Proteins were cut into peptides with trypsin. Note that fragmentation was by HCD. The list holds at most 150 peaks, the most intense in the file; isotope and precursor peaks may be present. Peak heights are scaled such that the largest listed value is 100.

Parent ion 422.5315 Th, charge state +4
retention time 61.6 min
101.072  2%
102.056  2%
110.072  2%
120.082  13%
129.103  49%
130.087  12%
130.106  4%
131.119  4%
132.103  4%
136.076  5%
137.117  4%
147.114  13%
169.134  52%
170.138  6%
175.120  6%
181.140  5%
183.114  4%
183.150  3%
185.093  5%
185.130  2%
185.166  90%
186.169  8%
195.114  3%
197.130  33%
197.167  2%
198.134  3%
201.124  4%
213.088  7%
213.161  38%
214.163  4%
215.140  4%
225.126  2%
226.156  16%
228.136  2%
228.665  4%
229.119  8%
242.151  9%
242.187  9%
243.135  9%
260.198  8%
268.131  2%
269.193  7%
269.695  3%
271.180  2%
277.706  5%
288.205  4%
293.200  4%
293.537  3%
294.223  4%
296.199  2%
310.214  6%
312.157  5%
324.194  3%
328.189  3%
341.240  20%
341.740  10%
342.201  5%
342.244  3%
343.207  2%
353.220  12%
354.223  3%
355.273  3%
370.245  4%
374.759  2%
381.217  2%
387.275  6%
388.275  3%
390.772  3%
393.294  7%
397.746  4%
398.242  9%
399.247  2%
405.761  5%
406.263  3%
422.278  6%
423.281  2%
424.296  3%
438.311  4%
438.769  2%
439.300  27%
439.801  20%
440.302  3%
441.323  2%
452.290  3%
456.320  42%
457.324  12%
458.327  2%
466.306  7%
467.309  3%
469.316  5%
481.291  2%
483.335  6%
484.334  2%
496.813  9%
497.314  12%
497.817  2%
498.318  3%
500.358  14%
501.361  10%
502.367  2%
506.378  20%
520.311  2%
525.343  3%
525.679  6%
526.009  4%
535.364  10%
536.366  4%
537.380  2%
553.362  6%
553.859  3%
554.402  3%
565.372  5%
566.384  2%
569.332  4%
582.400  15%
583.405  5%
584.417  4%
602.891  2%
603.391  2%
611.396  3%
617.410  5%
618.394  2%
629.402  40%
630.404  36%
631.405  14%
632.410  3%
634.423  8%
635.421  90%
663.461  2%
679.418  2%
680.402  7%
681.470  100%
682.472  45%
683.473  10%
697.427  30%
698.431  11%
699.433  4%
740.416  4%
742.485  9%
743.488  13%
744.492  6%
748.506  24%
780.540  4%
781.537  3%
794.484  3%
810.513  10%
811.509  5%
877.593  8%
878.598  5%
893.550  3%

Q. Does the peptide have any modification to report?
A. The answer is no.

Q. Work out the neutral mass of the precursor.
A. (m/z − 1.00728) × 4 = 1686.097 Da.

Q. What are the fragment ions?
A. y1 +K = 147.114, y2 +I = 260.198, y4 +PV = 456.320, y4²⁺ = 228.665, y5 +K = 584.417, y6 +P = 681.470, y6²⁺ = 341.240, y7 +V = 780.540, y7²⁺ = 390.772, y8 +P = 877.593, y8²⁺ = 439.300, y8³⁺ = 293.200, y9²⁺ +D = 496.813, y10²⁺ +L = 553.362, y11²⁺ +V = 602.891, y14³⁺ +KLQ = 525.343, b2 +IK = 242.187, b3 +L = 355.273, b4 +Q = 483.335, b5 +V = 582.400, b7 +LD = 810.513, b7²⁺ = 405.761, y1-H2O = 129.103, y1-NH3 = 130.087, y4-H2O = 438.311, b3-H2O²⁺ = 169.134, b4-NH3 = 466.306, b5-NH3 = 565.372, a5 = 554.402, PVI internal = 310.214, DPV internal = 312.157, VLD internal = 328.189, KLQ internal = 370.245, PVPK internal = 422.278, KLQV internal = 469.316, PKPVI internal = 535.364, immonium Q = 101.072, y1-H2O isotope = 130.106, y8³⁺ isotope = 293.537, y6²⁺ isotope = 341.740, y6²⁺ 2nd isotope = 342.244, b7²⁺ isotope = 406.263, PVPK internal isotope = 423.281, y8²⁺ isotope = 439.801, y8²⁺ 2nd isotope = 440.302, y4 isotope = 457.324, y4 2nd isotope = 458.327, b4-NH3 isotope = 467.309, b4 isotope = 484.334, y14³⁺ isotope = 525.679, y14³⁺ 2nd isotope = 526.009, PKPVI internal isotope = 536.366, y10²⁺ isotope = 553.859, b5 isotope = 583.405, y11²⁺ isotope = 603.391, y6 isotope = 682.472, y6 2nd isotope = 683.473, y7 isotope = 781.537, b7 isotope = 811.509, y8 isotope = 878.598

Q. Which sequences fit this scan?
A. IKLQVLDPVPKPVIK
Assignment confidence: 0.99

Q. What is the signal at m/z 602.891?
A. The annotation at m/z 602.891 is y11²⁺, which stands for the last 11 residues (VLDPVPKPVIK), charge 2+.